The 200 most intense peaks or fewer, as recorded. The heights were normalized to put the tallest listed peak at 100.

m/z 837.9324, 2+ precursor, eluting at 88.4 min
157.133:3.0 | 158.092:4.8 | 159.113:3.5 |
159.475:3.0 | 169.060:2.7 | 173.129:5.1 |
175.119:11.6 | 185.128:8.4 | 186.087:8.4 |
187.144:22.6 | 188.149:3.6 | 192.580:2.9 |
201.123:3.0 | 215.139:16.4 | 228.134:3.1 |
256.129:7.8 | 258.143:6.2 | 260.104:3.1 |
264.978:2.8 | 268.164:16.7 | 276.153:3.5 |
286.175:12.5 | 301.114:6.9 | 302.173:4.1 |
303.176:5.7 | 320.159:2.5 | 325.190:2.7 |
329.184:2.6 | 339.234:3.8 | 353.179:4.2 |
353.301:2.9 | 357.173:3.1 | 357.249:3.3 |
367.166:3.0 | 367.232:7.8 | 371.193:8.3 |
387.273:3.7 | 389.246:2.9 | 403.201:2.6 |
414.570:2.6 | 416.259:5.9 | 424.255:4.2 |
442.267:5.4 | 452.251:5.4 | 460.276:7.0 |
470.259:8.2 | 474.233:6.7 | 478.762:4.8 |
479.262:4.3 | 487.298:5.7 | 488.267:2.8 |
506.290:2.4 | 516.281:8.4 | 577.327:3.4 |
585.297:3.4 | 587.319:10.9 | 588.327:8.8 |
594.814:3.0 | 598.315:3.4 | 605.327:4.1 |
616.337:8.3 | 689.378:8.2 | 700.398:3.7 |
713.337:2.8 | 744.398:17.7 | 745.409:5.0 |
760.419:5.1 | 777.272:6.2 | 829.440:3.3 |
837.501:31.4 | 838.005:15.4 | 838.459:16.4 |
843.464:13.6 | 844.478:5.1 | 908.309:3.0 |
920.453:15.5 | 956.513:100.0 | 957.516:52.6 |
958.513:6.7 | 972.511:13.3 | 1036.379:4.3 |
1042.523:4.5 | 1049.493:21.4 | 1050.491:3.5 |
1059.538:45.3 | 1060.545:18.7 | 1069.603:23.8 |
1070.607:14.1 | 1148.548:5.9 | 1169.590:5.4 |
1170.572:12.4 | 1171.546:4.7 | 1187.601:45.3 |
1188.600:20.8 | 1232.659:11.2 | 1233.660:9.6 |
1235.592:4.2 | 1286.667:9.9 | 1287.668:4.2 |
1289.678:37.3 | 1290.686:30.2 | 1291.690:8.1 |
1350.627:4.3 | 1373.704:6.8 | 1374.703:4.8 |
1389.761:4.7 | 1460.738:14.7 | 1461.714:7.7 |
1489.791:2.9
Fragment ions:
* 1059.538 = b(10)
* 1187.601 = y(10)
* 187.144 = a(2)
* 1188.600 = y(10)+i
* 1060.545 = b(10)+i
* 744.398 = y(6)
* 215.139 = b(2)
* 1460.738 = y(13)
* 843.464 = y(7)
* 972.511 = y(8)
* 1170.572 = b(11)-H2O
* 175.119 = y(1)
* 1286.667 = y(11)
* 616.337 = b(6)
* 371.193 = b(4)-H2O
* 470.259 = b(5)-H2O
* 460.276 = a(5)
* 1373.704 = y(12)
* 416.259 = y(3)
* 487.298 = y(4)
* 303.176 = y(2)
* 1169.590 = y(10)-H2O
* 1374.703 = y(12)+i
* 158.092 = y(1)-NH3
* 1171.546 = b(11)-NH3
* 1042.523 = b(10)-NH3
* 1287.668 = y(11)+i
* 302.173 = b(3)
* 188.149 = a(2)+i
* 585.297 = y(10)-H2O²⁺
* 598.315 = b(6)-H2O
* 488.267 = b(5)
Sequences that fit: {"TLSSVQSEVQEALQR": 0.99}
PTMs: none; Elemental formula: C69H119N21O27; Monoisotopic mass: 1673.8584 Da; Precursor mass error: -4.9 ppm; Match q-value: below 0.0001; Measured neutral mass: 1673.850 Da; Order not shown by the fragments: T1-L2

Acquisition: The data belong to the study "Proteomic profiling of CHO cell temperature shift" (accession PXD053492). Source species: Cricetulus griseus. Cleavage enzyme: trypsin. Instrument: Orbitrap Eclipse, HCD.